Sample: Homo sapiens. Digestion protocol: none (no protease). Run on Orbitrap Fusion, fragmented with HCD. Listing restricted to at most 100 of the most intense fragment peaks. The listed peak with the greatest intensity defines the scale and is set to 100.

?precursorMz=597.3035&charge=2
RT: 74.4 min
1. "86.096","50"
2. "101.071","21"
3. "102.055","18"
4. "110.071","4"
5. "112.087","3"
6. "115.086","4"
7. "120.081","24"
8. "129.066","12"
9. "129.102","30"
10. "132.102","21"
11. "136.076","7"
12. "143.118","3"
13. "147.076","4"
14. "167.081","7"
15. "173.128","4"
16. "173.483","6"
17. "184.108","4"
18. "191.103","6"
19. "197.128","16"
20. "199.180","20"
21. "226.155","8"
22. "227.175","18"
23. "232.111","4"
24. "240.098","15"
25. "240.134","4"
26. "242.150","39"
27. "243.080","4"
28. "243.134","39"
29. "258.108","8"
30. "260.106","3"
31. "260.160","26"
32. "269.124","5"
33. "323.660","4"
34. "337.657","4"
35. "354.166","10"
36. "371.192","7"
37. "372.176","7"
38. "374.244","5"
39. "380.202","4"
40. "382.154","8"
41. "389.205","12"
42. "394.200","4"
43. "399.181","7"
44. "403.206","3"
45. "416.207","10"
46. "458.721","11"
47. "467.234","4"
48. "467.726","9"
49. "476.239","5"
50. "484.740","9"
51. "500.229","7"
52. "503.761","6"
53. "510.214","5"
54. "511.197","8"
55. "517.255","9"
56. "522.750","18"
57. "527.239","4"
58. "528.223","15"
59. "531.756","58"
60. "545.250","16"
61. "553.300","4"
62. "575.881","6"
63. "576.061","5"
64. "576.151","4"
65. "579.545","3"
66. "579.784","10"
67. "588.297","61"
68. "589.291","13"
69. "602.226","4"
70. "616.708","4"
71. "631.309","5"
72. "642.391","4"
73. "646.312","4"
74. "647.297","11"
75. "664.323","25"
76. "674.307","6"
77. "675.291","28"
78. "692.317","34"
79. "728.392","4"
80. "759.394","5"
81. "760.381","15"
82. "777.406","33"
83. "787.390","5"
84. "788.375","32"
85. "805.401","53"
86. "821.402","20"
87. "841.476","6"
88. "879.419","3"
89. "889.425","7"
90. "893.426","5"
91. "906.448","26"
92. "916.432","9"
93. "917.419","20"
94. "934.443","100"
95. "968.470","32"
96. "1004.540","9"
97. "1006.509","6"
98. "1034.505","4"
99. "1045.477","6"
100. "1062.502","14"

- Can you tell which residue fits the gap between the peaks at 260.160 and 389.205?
  The two peaks differ by 129.045; this matches glutamate (E), residue mass 129.043.

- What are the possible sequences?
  {"QMREFLEQL": 0.99}

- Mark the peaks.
  - 86.10: immonium L/I
- 101.07: a1
- 102.06: immonium E
- 112.09: immonium R-NH3
- 120.08: immonium F
- 132.10: y1
- 232.11: a2
- 240.10: int(EQ-H2O)
- 242.15: y2-H2O
- 243.08: b2-NH3
- 243.13: y2-NH3
- 258.11: int(EQ)
- 260.11: b2
- 260.16: y2
- 337.66: b5-H2O++
- 371.19: y3-H2O
- 372.18: y3-NH3
- 389.21: y3
- 394.20: b6-H2O++
- 399.18: b3-NH3
- 403.21: b6++
- 416.21: b3
- 458.72: b7-H2O++
- 467.73: b7++
- 517.26: a4
- 522.75: b8-H2O++
- 527.24: b4-H2O
- 528.22: b4-NH3
- 531.76: b8++
- 545.25: b4
- 588.30: prec-H2O++
- 664.32: a5
- 674.31: b5-H2O
- 675.29: b5-NH3
- 692.32: b5
- 760.38: y6-H2O
- 777.41: a6
- 787.39: b6-H2O
- 788.38: b6-NH3
- 805.40: b6
- 906.45: a7
- 916.43: b7-H2O
- 917.42: b7-NH3
- 934.44: b7
- 1034.51: a8
- 1045.48: b8-NH3
- 1062.50: b8